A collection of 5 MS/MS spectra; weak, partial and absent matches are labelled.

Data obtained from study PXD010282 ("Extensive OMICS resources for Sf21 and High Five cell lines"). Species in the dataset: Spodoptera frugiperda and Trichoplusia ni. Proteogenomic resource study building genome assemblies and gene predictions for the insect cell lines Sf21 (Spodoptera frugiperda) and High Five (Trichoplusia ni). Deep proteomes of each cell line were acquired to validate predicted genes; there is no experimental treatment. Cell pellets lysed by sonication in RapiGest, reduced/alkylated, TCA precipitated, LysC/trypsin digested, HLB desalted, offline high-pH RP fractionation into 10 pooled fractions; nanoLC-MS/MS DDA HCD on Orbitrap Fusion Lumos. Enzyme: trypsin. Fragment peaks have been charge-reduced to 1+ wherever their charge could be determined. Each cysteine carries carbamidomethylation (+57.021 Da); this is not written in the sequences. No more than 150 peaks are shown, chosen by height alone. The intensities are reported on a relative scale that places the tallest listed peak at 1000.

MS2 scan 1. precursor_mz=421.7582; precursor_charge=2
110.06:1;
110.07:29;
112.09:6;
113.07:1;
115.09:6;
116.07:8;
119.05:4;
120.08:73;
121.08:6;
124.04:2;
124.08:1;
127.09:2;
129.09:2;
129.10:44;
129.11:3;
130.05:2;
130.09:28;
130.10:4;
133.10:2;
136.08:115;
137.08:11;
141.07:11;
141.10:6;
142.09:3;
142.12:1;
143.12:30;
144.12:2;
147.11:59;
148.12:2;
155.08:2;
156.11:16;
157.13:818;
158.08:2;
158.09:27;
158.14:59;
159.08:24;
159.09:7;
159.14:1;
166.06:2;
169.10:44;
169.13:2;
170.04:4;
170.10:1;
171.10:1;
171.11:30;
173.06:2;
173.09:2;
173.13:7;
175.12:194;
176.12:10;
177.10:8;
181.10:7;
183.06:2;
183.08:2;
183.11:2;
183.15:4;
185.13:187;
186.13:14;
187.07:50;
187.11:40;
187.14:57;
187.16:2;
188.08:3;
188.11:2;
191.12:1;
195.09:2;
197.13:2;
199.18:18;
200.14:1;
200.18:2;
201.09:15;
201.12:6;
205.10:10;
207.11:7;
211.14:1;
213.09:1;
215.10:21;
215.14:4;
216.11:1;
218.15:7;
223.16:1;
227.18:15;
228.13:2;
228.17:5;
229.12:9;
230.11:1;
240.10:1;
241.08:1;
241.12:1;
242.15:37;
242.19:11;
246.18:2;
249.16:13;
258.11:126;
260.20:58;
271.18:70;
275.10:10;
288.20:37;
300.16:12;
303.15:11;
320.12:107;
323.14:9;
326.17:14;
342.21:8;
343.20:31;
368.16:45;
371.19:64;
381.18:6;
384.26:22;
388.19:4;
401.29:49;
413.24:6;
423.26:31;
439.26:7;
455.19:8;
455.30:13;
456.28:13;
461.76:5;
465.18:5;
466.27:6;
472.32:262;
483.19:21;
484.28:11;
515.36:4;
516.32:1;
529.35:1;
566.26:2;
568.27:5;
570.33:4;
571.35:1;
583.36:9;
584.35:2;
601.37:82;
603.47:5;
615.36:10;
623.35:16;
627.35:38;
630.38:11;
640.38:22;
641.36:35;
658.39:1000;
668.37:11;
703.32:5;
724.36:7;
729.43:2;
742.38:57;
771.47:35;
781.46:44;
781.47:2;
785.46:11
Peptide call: ALGEALLR
Match confidence: near certain, 99%
Calculated monoisotopic mass: 841.5022 Da | Matched intensity: 71%
Interpreted peaks:
  112.09 R-NH3 immonium
  129.11 R immonium
  143.12 int. LG-CO
  144.12 int. LG-CO 13C
  157.13 a2
  158.09 y1-NH3
  158.14 a2 13C
  159.08 int. GE-CO
  159.14 a2 13C2
  171.11 int. LG
  173.09 int. EA-CO
  175.12 y1
  176.12 y1 13C
  183.08 int. EA-H2O
  185.13 b2
  186.13 b2 13C
  187.07 int. GE
  199.18 int. LL-CO
  200.18 int. LL-CO 13C
  201.09 int. EA
  227.18 int. LL
  240.10 int. GEA-H2O
  242.15 b3
  258.11 int. GEA
  271.18 y2-NH3
  288.20 y2
  300.16 int. LGE
  343.20 a4
  371.19 b4
  384.26 y3-NH3
  401.29 y3
  455.30 y4-NH3
  472.32 y4
  583.36 y5-H2O
  601.37 y5
  640.38 y6-H2O
  641.36 y6-NH3
  658.39 y6
  771.47 y7

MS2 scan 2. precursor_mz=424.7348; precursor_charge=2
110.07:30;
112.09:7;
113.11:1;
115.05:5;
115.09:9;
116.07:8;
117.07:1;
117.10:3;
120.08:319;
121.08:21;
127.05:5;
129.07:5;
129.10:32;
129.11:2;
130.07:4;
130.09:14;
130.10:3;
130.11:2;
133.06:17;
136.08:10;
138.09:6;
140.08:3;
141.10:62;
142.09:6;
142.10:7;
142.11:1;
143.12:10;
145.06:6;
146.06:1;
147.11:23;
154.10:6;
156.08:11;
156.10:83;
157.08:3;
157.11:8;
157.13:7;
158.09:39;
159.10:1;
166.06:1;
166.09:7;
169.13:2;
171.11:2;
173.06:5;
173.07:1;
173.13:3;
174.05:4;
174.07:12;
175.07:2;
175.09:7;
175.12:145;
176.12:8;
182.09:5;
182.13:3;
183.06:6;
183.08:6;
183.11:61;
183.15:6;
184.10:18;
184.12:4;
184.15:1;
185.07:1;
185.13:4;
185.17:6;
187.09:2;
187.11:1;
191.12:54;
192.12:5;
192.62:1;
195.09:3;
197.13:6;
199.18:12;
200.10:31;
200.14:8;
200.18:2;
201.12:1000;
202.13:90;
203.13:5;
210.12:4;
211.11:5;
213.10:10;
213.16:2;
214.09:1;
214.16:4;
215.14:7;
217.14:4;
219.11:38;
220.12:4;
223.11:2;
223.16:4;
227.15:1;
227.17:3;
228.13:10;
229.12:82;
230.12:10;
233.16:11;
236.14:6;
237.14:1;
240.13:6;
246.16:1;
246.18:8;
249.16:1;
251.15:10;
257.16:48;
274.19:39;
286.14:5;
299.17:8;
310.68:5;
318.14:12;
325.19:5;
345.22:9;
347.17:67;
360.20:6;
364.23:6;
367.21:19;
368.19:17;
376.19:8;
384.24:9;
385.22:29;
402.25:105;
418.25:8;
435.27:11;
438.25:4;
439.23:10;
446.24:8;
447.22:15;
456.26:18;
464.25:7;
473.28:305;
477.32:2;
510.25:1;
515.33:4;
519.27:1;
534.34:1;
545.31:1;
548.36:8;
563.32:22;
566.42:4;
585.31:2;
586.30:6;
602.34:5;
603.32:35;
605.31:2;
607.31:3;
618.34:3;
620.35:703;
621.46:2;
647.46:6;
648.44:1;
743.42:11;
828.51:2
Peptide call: DIFAQVR
Match confidence: very likely, 85%
Could also be: none of these (long shot, 15%)
Calculated monoisotopic mass: 847.4552 Da | Matched intensity: 79%
Interpreted peaks:
  112.09 R-NH3 immonium
  120.08 F immonium
  121.08 F immonium 13C
  129.11 R immonium
  157.11 y1-H2O
  158.09 y1-NH3
  159.10 y1-NH3 13C
  175.12 y1
  176.12 y1 13C
  191.12 int. FA-CO
  192.12 int. FA-CO 13C
  200.10 int. AQ
  200.14 int. QV-CO
  201.12 a2
  202.13 a2 13C
  203.13 a2 13C2
  211.11 b2-H2O
  219.11 int. FA
  220.12 int. FA 13C
  228.13 int. QV
  229.12 b2
  230.12 b2 13C
  257.16 y2-NH3
  274.19 y2
  299.17 int. AQV
  310.68 y5++
  347.17 int. FAQ
  376.19 b3
  384.24 y3-H2O
  385.22 y3-NH3
  402.25 y3
  446.24 int. FAQV
  447.22 b4
  456.26 y4-NH3
  473.28 y4
  603.32 y5-NH3
  620.35 y5

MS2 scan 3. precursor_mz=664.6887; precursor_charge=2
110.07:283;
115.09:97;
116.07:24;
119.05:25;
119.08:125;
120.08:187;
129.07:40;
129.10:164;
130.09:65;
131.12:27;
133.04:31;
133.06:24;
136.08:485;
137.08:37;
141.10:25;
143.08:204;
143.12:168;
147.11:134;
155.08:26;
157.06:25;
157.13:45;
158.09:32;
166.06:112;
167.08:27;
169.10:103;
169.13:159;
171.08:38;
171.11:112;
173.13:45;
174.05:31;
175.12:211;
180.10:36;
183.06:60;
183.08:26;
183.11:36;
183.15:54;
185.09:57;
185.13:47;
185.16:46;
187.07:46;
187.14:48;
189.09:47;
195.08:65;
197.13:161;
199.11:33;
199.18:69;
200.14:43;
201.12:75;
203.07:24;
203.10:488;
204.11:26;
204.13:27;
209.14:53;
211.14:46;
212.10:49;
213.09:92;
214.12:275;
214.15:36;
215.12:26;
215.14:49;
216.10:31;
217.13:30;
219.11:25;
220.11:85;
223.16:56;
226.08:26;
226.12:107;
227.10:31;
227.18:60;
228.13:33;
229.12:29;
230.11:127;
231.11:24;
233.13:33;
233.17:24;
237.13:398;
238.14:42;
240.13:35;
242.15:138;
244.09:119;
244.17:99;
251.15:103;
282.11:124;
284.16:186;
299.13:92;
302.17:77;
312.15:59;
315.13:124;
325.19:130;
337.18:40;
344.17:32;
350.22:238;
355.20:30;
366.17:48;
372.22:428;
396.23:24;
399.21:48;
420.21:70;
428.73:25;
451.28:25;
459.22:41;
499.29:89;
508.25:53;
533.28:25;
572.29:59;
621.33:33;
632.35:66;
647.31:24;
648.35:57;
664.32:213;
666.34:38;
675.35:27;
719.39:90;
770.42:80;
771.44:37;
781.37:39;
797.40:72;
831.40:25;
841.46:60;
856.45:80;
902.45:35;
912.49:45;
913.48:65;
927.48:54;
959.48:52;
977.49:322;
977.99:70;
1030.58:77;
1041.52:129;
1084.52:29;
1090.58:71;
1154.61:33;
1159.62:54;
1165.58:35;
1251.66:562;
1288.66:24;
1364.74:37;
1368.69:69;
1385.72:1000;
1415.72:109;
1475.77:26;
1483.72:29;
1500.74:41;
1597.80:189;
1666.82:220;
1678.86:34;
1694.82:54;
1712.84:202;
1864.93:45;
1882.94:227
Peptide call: no confident match

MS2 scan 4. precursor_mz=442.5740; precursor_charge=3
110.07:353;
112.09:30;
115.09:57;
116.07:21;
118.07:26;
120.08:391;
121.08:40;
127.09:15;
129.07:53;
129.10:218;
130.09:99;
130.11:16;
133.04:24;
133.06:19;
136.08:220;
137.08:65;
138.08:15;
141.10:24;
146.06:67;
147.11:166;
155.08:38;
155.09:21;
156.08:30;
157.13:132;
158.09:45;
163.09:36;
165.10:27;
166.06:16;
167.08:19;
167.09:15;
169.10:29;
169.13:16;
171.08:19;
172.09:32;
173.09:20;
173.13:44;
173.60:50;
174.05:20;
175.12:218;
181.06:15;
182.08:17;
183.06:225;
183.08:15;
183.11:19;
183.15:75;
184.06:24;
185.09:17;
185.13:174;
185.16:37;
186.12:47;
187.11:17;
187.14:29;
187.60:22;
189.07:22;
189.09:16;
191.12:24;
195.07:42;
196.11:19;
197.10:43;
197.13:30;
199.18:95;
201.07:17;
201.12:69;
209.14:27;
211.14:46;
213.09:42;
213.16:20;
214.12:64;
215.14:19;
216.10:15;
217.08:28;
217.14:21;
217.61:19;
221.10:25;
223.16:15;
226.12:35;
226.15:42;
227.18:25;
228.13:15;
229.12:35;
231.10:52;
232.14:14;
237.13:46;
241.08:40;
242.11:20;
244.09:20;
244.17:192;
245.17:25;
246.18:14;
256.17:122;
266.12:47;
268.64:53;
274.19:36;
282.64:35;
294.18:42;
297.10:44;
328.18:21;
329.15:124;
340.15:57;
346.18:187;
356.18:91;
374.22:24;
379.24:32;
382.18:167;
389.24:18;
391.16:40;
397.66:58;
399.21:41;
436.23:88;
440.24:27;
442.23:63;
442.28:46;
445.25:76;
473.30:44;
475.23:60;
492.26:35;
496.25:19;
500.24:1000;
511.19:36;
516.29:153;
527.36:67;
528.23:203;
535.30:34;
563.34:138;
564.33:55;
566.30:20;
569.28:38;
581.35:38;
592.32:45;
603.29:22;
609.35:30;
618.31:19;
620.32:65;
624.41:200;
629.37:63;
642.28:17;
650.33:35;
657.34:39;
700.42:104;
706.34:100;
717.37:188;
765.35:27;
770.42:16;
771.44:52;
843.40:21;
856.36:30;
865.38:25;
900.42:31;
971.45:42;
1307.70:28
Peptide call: no peptide assigned

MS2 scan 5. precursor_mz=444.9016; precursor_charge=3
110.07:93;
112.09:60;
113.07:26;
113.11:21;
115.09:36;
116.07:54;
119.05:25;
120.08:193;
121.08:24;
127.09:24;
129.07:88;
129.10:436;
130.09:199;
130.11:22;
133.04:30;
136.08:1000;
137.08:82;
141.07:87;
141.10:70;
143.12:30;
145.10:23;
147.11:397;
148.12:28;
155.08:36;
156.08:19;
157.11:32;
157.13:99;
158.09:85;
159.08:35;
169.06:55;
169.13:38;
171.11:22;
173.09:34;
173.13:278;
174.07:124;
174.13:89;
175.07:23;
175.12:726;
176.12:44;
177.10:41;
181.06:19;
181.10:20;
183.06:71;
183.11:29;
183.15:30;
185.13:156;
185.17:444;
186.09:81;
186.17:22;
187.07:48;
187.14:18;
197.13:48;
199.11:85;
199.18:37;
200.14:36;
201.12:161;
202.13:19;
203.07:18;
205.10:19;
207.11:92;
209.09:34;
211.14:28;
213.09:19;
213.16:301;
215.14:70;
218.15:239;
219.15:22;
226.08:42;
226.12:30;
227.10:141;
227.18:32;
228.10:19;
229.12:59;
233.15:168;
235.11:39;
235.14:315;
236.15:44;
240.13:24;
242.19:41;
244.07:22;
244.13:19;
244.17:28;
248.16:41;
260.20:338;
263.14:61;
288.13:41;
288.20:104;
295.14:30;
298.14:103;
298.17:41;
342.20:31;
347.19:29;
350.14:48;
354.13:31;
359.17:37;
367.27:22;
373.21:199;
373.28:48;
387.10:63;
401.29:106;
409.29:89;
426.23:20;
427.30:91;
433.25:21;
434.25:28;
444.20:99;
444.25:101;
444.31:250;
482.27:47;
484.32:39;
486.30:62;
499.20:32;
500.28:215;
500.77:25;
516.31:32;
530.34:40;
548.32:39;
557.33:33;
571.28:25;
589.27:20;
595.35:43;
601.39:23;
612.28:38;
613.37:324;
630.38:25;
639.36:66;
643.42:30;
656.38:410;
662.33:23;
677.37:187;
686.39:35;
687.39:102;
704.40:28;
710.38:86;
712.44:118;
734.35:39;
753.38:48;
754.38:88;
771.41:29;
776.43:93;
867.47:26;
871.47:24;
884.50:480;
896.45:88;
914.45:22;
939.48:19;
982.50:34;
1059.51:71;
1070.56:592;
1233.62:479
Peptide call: VYADLDRPLDR
Match confidence: very likely, 95%
Calculated monoisotopic mass: 1331.6834 Da | Matched intensity: 35%
Interpreted peaks:
  112.09 R-NH3 immonium
  136.08 Y immonium
  137.08 Y immonium 13C
  157.11 y1-H2O
  158.09 y1-NH3
  175.12 y1
  176.12 y1 13C
  235.14 a2
  236.15 a2 13C
  263.14 b2
  350.14 int. YAD
  482.27 y4-H2O
  500.28 y4
  571.28 b10-NH3++
  639.36 y5-NH3
  656.38 y5
  754.38 y6-NH3
  771.41 y6
  867.47 y7-NH3
  884.50 y7
  982.50 y8-NH3
  1070.56 y9
  1233.62 y10